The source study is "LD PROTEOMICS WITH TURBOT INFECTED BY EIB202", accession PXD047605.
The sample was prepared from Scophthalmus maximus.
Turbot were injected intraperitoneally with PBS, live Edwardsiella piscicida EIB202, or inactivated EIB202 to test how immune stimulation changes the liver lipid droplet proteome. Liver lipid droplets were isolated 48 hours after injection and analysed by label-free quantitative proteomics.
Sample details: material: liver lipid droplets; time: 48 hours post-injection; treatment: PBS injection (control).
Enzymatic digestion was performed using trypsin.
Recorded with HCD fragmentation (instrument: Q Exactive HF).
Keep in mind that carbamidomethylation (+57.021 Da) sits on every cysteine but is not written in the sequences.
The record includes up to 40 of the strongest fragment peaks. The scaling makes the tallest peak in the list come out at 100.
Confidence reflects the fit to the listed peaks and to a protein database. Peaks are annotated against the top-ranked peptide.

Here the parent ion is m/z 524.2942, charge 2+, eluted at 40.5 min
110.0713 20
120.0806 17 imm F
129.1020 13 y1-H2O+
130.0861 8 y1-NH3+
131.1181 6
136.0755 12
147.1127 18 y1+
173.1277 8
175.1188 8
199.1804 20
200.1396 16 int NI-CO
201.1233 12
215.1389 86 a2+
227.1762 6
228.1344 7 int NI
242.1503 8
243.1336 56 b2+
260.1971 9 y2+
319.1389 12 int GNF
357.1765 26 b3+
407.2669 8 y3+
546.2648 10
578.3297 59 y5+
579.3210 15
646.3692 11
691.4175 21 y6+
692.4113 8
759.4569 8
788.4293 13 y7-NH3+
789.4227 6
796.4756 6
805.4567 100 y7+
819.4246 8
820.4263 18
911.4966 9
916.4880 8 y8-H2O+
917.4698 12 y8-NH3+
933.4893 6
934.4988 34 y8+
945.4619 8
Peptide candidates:
1. LENIGNFIK (0.99)
Modified residues: none; Chemical formula: C48H78N12O14; Calculated mass: 1046.5760 Da; Backbone bonds with an ion: 7 of 8; Neutral mass: 1046.574 Da; Order taken from the database: G5-N6